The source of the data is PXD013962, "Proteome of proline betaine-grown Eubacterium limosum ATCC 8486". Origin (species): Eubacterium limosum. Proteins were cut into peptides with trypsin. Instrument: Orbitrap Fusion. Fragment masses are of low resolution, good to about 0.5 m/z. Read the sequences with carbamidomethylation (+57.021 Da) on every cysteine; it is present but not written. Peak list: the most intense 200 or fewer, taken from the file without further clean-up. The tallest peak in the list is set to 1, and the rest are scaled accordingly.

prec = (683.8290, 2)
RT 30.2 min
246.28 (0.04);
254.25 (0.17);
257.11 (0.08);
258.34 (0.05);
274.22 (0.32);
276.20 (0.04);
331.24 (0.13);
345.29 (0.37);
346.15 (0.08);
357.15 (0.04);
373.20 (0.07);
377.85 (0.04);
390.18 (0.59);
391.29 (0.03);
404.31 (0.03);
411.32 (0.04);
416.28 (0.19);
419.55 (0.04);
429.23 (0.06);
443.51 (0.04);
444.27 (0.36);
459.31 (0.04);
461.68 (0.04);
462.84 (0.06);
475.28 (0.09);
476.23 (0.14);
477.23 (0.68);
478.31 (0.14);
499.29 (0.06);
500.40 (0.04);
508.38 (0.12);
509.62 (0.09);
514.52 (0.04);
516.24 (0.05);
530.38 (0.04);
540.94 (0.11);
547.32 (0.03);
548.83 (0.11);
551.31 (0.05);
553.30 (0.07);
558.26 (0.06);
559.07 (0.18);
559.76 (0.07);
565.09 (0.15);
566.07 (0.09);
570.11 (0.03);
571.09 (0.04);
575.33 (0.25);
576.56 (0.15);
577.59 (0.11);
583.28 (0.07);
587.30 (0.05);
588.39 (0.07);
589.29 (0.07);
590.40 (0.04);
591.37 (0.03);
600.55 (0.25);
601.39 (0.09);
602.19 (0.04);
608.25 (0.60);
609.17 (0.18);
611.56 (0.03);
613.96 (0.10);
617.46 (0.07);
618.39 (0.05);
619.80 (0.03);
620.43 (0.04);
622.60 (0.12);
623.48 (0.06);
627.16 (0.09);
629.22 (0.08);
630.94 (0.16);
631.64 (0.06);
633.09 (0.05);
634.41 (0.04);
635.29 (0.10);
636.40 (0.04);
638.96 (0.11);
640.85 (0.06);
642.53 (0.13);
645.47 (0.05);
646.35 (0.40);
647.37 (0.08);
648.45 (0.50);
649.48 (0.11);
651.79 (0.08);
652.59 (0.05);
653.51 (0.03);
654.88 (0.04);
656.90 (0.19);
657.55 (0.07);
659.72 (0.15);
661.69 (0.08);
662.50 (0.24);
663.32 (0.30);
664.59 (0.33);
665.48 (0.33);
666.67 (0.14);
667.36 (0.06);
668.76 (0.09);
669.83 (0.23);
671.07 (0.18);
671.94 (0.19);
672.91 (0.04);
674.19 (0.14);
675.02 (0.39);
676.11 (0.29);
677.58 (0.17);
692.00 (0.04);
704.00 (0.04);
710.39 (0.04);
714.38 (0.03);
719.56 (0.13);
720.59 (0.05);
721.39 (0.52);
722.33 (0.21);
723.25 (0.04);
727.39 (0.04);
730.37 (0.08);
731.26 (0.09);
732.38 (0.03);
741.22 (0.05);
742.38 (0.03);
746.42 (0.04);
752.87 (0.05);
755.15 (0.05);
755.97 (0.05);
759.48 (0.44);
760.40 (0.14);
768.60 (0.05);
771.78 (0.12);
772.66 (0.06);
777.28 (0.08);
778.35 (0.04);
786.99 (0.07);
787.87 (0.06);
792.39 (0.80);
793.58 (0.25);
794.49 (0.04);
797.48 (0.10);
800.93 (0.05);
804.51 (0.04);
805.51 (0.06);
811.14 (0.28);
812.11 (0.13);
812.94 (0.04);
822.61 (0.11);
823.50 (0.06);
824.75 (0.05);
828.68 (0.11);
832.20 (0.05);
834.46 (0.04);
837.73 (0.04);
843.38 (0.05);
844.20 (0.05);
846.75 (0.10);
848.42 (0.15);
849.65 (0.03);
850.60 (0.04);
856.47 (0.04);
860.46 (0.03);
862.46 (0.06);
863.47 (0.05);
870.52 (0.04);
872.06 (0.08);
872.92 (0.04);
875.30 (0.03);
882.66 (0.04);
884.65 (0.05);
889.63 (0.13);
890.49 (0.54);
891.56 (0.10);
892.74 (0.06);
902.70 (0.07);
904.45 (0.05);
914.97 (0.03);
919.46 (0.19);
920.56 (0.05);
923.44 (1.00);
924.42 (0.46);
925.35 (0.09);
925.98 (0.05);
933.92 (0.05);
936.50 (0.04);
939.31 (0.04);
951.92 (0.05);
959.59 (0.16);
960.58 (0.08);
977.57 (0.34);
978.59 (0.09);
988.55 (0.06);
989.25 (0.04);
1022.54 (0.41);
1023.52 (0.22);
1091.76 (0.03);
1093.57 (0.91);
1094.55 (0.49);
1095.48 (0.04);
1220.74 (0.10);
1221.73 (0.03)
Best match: LCAVMALMSNEK, probability 99%
Formula: C56H99N15O18S3; Theoretical neutral mass: 1365.6455 Da; Precursor mass error: -1.5 ppm; Cleavages seen: 10 of 11; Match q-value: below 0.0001; Neutral mass: 1365.643 Da; Residues whose order the peaks leave open: L1-C2
Assigned peaks:
m/z 274.22: b2
m/z 276.20: y2
m/z 345.29: b3
m/z 373.20: y3-NH3
m/z 390.18: y3
m/z 391.29: y3+i
m/z 416.28: a4
m/z 444.27: b4
m/z 477.23: y4
m/z 478.31: y4+i
m/z 575.33: b5
m/z 608.25: y5
m/z 609.17: y5+i
m/z 646.35: b6
m/z 647.37: b6+i
m/z 675.02: p-H2O²⁺
m/z 721.39: y6
m/z 722.33: y6+i
m/z 759.48: b7
m/z 760.40: b7+i
m/z 792.39: y7
m/z 793.58: y7+i
m/z 890.49: b8
m/z 891.56: b8+i
m/z 923.44: y8
m/z 924.42: y8+i
m/z 959.59: b9-H2O
m/z 960.58: b9-H2O+i
m/z 977.57: b9
m/z 978.59: b9+i
m/z 1022.54: y9
m/z 1023.52: y9+i
m/z 1093.57: y10
m/z 1094.55: y10+i
m/z 1220.74: b11
m/z 1221.73: b11+i